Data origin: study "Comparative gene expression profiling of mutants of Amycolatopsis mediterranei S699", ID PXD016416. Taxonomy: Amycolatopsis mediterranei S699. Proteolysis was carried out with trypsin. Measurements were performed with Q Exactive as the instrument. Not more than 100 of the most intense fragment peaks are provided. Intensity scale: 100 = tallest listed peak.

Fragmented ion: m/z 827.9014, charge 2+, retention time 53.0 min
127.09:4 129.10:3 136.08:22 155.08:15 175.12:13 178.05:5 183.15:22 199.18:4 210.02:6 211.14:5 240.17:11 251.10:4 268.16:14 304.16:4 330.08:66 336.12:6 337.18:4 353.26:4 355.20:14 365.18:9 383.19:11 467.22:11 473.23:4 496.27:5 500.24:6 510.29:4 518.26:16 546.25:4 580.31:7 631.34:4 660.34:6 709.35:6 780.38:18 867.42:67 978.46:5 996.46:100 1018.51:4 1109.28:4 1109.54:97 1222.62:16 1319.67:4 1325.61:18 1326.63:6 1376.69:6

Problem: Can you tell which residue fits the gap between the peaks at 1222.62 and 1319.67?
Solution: Observed 97.05, residue mass 97.05, matched to proline (P).

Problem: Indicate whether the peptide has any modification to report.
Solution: Modifications to report: none.

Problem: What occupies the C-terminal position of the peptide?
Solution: Arginine (R)

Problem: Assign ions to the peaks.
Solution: 175.12 (y1); 304.16 (y2); 467.22 (y3); 580.31 (y4); 709.35 (y5); 780.38 (y6); 867.42 (y7); 996.46 (y8); 1109.54 (y9); 1222.62 (y10); 1319.67 (y11); 660.34 (y11^2); 1376.69 (y12); 336.12 (b3); 546.25 (b5); 978.46 (y8-H2O); 251.10 (a2); 518.26 (a5); 127.09 (int GP-CO); 155.08 (int GP); 183.15 (int PI-CO); 211.14 (int PI); 268.16 (int GPI); 383.19 (int DGPI); 136.08 (immonium Y)

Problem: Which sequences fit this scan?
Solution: YDGPILESAEIYER
Confidence: firm
Close rivals: none close

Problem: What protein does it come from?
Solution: Histidine--tRNA ligase (hisS, A0A9R0NRP9), residues 43 to 56.

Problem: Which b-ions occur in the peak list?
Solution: b3 and b5.

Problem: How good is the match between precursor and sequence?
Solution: That is an error of -0.2 ppm, since the calculated m/z is 827.9016.